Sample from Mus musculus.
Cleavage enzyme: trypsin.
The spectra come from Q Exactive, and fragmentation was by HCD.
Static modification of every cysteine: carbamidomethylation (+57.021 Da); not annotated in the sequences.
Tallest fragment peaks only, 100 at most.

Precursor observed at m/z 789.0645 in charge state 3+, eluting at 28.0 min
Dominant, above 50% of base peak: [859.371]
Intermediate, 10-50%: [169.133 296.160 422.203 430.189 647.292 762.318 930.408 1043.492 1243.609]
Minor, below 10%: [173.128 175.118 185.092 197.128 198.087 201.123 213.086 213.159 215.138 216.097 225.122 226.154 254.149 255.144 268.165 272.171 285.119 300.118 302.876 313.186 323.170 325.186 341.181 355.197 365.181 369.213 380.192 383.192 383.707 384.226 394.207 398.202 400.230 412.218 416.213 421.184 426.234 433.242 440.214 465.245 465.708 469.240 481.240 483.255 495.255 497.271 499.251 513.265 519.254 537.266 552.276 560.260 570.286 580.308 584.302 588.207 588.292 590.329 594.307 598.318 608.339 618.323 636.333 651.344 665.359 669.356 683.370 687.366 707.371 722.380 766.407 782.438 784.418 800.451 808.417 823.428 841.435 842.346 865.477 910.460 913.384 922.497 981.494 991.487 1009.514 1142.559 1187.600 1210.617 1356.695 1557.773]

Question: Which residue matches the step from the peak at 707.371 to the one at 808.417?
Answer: Peak-to-peak difference 101.046; matches threonine (T), residue mass 101.048.

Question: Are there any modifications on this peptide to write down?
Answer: Yes, this peptide carries cyclisation to pyroglutamate on the N-terminus.

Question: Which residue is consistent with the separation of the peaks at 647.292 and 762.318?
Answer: The match is aspartate (D): gap 115.026, residue mass 115.027.

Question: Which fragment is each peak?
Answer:
  175.118 y1
  272.171 y2
  400.230 y3
  560.260 y4
  647.292 y5
  762.318 y6
  859.371 y7
  430.189 y7++
  930.408 y8
  465.708 y8++
  1043.492 y9
  1142.559 y10
  1243.609 y11
  1356.695 y12
  1557.773 y15
  225.122 b2
  296.160 b3
  383.192 b4
  440.214 b5
  537.266 b6
  636.333 b7
  707.371 b8
  808.417 b9
  255.144 y2-NH3
  842.346 y7-NH3
  421.184 y7-H2O++
  913.384 y8-NH3
  365.181 b4-H2O
  422.203 b5-H2O
  519.254 b6-H2O
  618.323 b7-H2O
  991.487 b12-H2O
  197.128 a2
  268.165 a3
  355.197 a4
  412.218 a5
  608.339 a7
  173.128 SI-CO internal
  185.092 PD-CO internal
  198.087 ASG-H2O internal
  201.123 SI internal
  213.086 PD internal
  213.159 VL internal
  215.138 IT internal
  216.097 ASG internal
  254.149 GPV internal
  300.118 PDS internal
  325.186 GPVA internal
  341.181 SGPV internal
  369.213 PVAT internal
  426.234 PVATG internal
  483.255 PVATGG internal
  588.207 PDSCQ internal

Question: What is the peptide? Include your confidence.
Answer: [Gln->pyro-Glu]-QIASGPVATGGSITVLAPDSCQPR - confident

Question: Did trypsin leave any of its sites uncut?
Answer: None were missed.